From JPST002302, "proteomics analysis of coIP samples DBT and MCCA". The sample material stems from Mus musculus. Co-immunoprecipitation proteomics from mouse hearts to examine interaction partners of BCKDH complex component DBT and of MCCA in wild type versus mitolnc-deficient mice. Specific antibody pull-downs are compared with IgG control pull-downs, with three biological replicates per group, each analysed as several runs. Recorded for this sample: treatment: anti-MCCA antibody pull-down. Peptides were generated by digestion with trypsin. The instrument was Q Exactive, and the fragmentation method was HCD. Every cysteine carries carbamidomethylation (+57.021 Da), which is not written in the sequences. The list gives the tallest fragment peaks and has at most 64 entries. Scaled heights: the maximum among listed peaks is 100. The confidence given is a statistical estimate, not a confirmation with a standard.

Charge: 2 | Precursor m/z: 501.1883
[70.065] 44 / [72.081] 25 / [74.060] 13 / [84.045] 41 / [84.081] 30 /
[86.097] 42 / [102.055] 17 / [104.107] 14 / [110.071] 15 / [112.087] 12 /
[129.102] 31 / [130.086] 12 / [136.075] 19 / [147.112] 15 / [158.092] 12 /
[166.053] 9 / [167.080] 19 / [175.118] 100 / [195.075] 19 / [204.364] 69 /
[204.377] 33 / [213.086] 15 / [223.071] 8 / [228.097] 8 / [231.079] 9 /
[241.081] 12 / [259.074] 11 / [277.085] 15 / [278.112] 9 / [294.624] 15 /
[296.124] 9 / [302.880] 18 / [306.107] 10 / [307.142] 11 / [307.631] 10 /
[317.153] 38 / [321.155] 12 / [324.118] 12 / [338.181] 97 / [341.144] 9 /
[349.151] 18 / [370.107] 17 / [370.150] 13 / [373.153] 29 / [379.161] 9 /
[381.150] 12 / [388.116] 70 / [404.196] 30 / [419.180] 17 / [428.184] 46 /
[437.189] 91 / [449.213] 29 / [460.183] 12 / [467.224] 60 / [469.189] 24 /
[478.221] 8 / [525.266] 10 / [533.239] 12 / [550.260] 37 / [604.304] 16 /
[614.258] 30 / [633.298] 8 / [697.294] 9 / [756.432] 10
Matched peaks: y1 = 175.12 | y2 = 338.18 | y3 = 467.22 | y4 = 614.26 | y4^2 = 307.63 | y5^2 = 381.15 | b2 = 241.08 | b3 = 388.12 | y1-NH3 = 158.09 | y2-NH3 = 321.16 | y3-H2O = 449.21 | y4-CH4SO = 550.26 | y5-CH4SO = 697.29 | y5-CH4SO^2 = 349.15 | b2-H2O = 223.07 | b3-CH4SO = 324.12 | b3-H2O = 370.11 | a1 = 84.05 | a2 = 213.09 | p-CH4SO^2 = 469.19 | imm E = 102.06 | imm R-NH3 = 112.09 | imm Y = 136.08
Possible peptides:
- (pyro)-QEM(ox)M(ox)EYR (0.99)
Mods: cyclisation to pyroglutamate on the N-terminus, oxidation on M3 and oxidation on M4; Chemical formula: C40H60N10O16S2; Precursor error: -1.0 ppm; Intensity explained: 44%; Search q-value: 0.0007; Source protein: Desmin (Des, P31001); Residues the ladder does not order: Q1-E2